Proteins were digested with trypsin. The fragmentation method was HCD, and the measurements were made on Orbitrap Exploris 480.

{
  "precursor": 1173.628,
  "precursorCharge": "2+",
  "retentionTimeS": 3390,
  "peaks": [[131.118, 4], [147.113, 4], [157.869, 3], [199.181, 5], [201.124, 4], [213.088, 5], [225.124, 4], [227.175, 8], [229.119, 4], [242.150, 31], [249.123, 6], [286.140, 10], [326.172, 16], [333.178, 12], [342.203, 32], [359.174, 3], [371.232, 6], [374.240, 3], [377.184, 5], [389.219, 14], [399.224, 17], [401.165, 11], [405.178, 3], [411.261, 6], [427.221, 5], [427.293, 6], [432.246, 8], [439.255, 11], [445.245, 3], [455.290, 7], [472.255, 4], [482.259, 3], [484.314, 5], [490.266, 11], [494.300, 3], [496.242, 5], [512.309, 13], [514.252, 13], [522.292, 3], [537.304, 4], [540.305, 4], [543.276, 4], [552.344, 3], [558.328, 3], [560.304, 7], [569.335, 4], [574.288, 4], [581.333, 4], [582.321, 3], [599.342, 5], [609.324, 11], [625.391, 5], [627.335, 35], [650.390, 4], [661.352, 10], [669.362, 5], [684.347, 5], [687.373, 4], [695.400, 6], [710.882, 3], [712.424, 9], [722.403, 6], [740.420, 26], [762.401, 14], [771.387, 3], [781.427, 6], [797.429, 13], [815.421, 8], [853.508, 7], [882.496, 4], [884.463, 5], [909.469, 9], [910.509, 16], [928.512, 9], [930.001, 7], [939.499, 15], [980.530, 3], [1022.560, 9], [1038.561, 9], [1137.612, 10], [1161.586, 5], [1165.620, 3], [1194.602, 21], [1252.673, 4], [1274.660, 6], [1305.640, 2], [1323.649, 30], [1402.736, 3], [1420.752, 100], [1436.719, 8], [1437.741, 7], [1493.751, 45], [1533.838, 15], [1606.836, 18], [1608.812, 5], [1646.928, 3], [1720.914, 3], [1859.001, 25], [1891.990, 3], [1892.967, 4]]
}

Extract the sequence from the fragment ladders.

The precursor's neutral mass is 2345.241 Da, given m/z 1173.628 and charge 2+.

y series, read from the C-terminus, beginning at water plus a proton (19.018):
y1 147.113: +128.095 = K
y? 333.178: +186.065 = tentatively W, or A + D, or E + G, order unknown
y? 432.246: +99.068 = V
y? 560.304: +128.058 = Q
y? 661.352: +101.048 = T
y? 762.401: +101.049 = T
y? 909.469: +147.068 = F
y? 1022.560: +113.091 = L/I
y? 1194.602: +172.042 = tentatively D + G, order unknown
y? 1323.649: +129.047 = E
y? 1436.719: +113.070 = L/I
y? 1493.751: +57.032 = G
y? 1606.836: +113.085 = L/I
Taking the last y ion from MH+ leaves 739.41 = residues left unassigned

Reading the b ions from the N-terminus, with a proton (1.007) as the start:
b2 227.175: +226.168 = tentatively L/I + L/I
b3 342.203: +115.028 = D
b4 455.290: +113.087 = L/I
b5 512.309: +57.019 = G
b6 627.335: +115.026 = D
b7 740.420: +113.085 = L/I
b8 853.508: +113.088 = L/I

Partial sequence: [gap 226.168]DLGDLLGLE[gap 172.042]LFTTQV[gap 186.065]K. L = Leu or Ile.

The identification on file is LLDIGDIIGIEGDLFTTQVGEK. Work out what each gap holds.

The gap of 226.168 is LL, calculated 226.168.
The gap of 172.042 is GD, calculated 172.048.
The gap of 186.065 is GE, calculated 186.064.
Total: 2345.237 Da calculated, 2345.241 Da from the precursor.

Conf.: confident, 99%
Interpreted peaks:
147.113  y1
199.181  a2
227.175  b2
286.140  int. DIG
333.178  y3
342.203  b3
399.224  int. LDIG
401.165  int. DIGD
427.293  a4
432.246  y4
455.290  b4
484.314  a5
494.300  b5-H2O
512.309  b5
543.276  y5-NH3
560.304  y5
599.342  a6
609.324  b6-H2O
627.335  b6
661.352  y6
712.424  a7
722.403  b7-H2O
740.420  b7
762.401  y7
853.508  b8
909.469  y8
1022.560  y9
1194.602  y11
1305.640  y12-H2O
1323.649  y12
1436.719  y13
1493.751  y14
1606.836  y15